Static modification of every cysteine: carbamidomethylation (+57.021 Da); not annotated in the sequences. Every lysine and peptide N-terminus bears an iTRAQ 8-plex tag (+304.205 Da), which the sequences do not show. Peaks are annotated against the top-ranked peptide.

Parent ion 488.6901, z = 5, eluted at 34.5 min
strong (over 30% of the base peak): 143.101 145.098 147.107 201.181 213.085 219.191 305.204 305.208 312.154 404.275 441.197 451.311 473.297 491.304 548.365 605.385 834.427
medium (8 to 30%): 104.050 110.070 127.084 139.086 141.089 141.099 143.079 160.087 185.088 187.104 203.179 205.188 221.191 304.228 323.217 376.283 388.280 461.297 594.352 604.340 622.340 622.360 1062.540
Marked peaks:
213.09,int PD
404.28,b1
473.30,b2-H2O
451.31,y1
491.30,b2
548.37,y2
305.21,whole tag
605.39,y3
312.15,int PDV
834.43,b5
1062.54,b7
185.09,int PD-CO
604.34,b3-H2O
622.36,b3
376.28,a1
104.05,imm. M
594.35,a3
Possible sequences:
#1 VSMPDVELNLKGPK | 99%
Calculated mass: 2438.4335 Da
Explained intensity: 55%
Cleavages seen: 8 of 13
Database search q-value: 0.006
Precursor neutral mass: 2438.414 Da

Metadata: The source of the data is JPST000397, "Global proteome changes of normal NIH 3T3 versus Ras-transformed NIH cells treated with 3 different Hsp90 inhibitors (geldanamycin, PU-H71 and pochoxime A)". Taxon: Mus musculus. Conditions of this sample: material: cultured fibroblast cells; time: 24 h treatment; medium: DMEM with 10% fetal bovine serum; mixed in run: normal NIH-3T3 and Ras-transformed NIH-3T3 cells treated with vehicle (DMSO), geldanamycin, PU-H71 or pochoxime A. Digestion: trypsin. The instrument was TripleTOF 5600.